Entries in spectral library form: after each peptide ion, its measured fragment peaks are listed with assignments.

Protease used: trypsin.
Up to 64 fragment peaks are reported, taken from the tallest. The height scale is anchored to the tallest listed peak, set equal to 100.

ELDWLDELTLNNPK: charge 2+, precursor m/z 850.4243
[
120.081[19.7]
129.097[29.3]
136.075[12.4]
147.113[18.6] <y1>
155.092[9.3]
159.090[47.7] <imm(W)>
186.087[21.1]
197.129[15.9]
201.125[11.8]
212.104[10.4]
215.135[40.0]
225.125[15.4] <b2-H2O>
229.110[10.1]
244.155[25.5]
259.151[9.7]
261.158[10.3]
272.176[8.3]
274.119[11.3]
302.113[19.6]
330.130[8.7]
340.160[32.3]
358.197[94.5]
415.194[9.5]
455.224[9.4] <y4-NH3>
472.255[18.2] <y4>
498.235[25.2]
500.262[10.4]
512.201[18.7]
516.267[17.1]
526.229[12.8] <b4-H2O>
544.243[15.9] <b4>
572.292[7.2]
585.334[14.6] <y5>
625.290[10.9]
631.305[15.5]
639.318[8.9] <b5-H2O>
657.320[8.5] <b5>
669.339[7.6]
686.383[39.1] <y6>
737.373[7.1]
744.386[15.7]
799.468[20.0] <y7>
814.410[7.4]
831.419[41.6]
833.423[20.7]
835.438[7.9]
873.395[7.1]
910.490[8.8] <y8-H2O>
928.509[25.3] <y8>
936.469[7.5]
944.504[37.1]
946.503[20.6]
972.465[7.9]
1025.516[16.0] <y9-H2O>
1043.535[100.0] <y9>
1057.594[24.3]
1156.621[63.4] <y10>
1163.594[7.0]
1342.698[12.0] <y11>
1373.635[10.1]
1400.746[9.6]
1457.729[12.1] <y12>
1499.818[7.5]
1680.877[14.0]
]
Estimated probability: 90%